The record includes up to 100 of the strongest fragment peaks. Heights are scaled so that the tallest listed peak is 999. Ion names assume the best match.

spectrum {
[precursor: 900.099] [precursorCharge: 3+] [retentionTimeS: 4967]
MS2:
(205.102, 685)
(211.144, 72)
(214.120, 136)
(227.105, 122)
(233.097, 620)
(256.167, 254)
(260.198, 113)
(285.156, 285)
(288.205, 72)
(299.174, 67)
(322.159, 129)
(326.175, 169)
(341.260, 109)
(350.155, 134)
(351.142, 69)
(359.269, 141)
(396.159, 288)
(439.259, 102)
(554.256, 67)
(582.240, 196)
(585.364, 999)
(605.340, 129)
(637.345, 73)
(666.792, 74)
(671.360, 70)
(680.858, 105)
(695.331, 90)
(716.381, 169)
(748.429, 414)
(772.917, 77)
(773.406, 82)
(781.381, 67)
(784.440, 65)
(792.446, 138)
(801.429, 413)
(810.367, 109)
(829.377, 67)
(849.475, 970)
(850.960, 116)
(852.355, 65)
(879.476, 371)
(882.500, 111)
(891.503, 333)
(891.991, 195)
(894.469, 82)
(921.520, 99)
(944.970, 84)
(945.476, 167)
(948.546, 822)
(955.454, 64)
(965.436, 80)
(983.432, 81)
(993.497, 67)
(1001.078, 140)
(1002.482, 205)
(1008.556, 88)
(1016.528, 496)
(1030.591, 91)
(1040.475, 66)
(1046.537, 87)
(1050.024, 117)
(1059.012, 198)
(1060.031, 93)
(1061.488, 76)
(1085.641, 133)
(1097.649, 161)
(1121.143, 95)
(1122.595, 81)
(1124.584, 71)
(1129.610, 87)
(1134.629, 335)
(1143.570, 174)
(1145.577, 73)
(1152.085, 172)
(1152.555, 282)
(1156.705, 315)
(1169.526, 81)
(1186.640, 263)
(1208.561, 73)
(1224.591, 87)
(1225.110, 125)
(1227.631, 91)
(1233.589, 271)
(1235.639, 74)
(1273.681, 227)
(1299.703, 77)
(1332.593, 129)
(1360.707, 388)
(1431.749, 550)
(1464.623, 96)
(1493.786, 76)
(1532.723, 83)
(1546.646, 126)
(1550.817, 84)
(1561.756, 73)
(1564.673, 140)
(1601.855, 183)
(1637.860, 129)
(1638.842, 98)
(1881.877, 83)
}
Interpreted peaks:
y2	260.198
y3	359.269
y5	585.364
y6	748.429
y7	849.475
y8	948.546
y9	1134.629
y13	1493.786
y18++	944.970
y19++	1002.482
y20++	1059.012
y22++	1233.589
b2	233.097
b3	396.159
b4	582.240
b5	695.331
b15	1564.673
y3-H2O	341.260
y20-H2O++	1050.024
y22-H2O++	1224.591
b15-H2O	1546.646
a2	205.102
int(PEV)	326.175
int(PEVL)	439.259
y18++ M+1	945.476
Proposed sequence: TMYWLDGGHSGGSNTWVTYPEVLK
Probability: 0.99
Calculated monoisotopic mass: 2697.2533 Da | Explained intensity: 42% | Cleavages seen: 13 of 23 | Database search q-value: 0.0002 | From protein: Mitochondrial protein C2orf69 (C2orf69, Q8N8R5) | Protein positions: 295-318 | Residues the ladder does not order: T1-M2, G7-G11, G12-T15, P20-E21, L23-K24

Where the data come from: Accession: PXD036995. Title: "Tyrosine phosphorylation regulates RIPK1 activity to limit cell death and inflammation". The analysed material came from Homo sapiens. Experimental condition: strain: HEK293T; material: cells; genotype: overexpression of Flag-tagged human RIPK1; treatment: anti-Flag pull-down of Flag-RIPK1; extract: anti-Flag immunoprecipitate, in-gel tryptic digest. The protein sample was treated with trypsin for digestion. Mass spectrometer Orbitrap Fusion, fragmentation HCD.